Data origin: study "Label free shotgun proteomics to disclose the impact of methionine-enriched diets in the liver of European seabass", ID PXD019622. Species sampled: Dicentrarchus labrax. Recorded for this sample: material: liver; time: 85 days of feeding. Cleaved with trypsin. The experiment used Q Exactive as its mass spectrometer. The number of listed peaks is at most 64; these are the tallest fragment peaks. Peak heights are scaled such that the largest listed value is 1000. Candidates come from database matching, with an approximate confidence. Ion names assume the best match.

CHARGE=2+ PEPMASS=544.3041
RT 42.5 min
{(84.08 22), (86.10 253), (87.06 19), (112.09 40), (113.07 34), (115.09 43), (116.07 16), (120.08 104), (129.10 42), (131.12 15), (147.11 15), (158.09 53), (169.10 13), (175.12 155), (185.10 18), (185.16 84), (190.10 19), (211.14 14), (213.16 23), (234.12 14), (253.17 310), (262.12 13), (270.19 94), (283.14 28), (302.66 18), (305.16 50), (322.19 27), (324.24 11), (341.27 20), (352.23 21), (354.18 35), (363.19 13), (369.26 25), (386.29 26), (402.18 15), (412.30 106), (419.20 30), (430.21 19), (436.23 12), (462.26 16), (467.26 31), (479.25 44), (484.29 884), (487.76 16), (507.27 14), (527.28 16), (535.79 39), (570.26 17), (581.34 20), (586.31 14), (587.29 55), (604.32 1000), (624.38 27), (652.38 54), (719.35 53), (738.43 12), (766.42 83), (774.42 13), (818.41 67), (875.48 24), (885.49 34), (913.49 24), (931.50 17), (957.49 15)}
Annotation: 175.12 (y1 +R); 322.19 (y2 +F); 436.23 (y3 +N); 507.27 (y4 +A); 604.32 (y5 +P); 302.66 (y5++); 719.35 (y6 +D); 818.41 (y7 +V); 487.76 (y8++ +R); 270.19 (b2 +LR); 369.26 (b3 +V); 484.29 (b4 +D); 581.34 (b5 +P); 652.38 (b6 +A); 766.42 (b7 +N); 913.49 (b8 +F); 158.09 (y1-NH3); 305.16 (y2-NH3); 419.20 (y3-NH3); 587.29 (y5-NH3); 957.49 (y8-NH3); 479.25 (y8-NH3++); 253.17 (b2-NH3); 352.23 (b3-NH3); 467.26 (b4-NH3); 341.27 (a3); 624.38 (a6); 738.43 (a7); 885.49 (a8); 535.79 (p-NH3++); 169.10 (internal PA); 234.12 (internal NF-CO); 262.12 (internal NF); 283.14 (internal PAN); 430.21 (internal PANF); 86.10 (Imm-L/I); 87.06 (Imm-N); 112.09 (Imm-R-NH3); 120.08 (Imm-F)
Call: LRVDPANFR
Match probability: 99%
Elemental formula: C48H78N16O13
Monoisotopic mass: 1086.5934 Da
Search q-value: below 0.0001
From protein: Globin domain-containing protein (LOC127357144, A0A8P4KR17)
Precursor neutral mass: 1086.594 Da